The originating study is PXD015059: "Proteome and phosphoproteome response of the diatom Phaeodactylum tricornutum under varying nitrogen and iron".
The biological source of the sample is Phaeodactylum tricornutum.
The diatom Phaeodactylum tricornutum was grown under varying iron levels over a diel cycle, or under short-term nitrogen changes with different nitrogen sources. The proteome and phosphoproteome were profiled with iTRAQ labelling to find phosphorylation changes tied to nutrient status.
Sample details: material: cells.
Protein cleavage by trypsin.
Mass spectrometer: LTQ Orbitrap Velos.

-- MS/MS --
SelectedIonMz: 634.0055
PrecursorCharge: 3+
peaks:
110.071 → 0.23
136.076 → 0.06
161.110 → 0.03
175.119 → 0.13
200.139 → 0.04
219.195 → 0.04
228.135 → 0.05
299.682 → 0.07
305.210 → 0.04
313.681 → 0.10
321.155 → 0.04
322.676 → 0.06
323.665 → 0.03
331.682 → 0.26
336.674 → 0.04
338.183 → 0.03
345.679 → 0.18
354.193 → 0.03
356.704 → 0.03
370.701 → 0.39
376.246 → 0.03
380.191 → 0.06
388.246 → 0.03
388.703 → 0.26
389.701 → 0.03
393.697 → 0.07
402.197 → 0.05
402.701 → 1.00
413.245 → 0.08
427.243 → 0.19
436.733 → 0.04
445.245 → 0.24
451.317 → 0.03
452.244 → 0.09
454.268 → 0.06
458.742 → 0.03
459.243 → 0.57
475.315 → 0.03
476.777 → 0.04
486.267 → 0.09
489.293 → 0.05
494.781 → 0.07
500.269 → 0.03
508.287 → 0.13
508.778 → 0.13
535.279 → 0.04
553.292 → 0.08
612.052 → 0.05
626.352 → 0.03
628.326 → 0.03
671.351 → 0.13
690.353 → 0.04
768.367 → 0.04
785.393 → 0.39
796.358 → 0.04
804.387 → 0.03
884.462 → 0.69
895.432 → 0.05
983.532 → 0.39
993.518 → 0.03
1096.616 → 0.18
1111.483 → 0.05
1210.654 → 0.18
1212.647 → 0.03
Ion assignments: 110.071: imm(H), 136.076: imm(Y), 175.119: y1, 200.139: NL-CO internal, 228.135: NL internal, 305.210: intact tag, 321.155: y2-NH3, 336.674: b3-H2O++, 338.183: y2, 345.679: b3++, 393.697: b4-H2O++, 402.701: b4++, 452.244: b1, 459.243: b5++, 489.293: b2-CH4SO, 500.269: b6-NH3++, 508.287: y4, 508.778: b6++, 535.279: b2-H2O, 553.292: b2, 626.352: b3-CH4SO, 628.326: precursor-NH3+++, 671.351: y5, 690.353: b3, 768.367: y6-NH3, 785.393: y6, 804.387: b4, 884.462: y7, 983.532: y8, 1096.616: y9, 1210.654: y10, 1212.647: b8-NH3
Best candidate: [iTRAQ8plex]-M[Oxidation]THNLVVNYGLYR
P(correct): 0.99
PTMs: an iTRAQ 8-plex tag on the N-terminus and oxidation on M1
Formula: C78[13C]7H134N23[15N]O23S
Calculated mass: 1898.9980 Da
Precursor error: -1.7 ppm
Bond coverage: 11 of 12
Source protein: Histone deacetylase (PHATRDRAFT_51026, B7G263)
Position in protein: 33-45
Taxon: Phaeodactylum tricornutum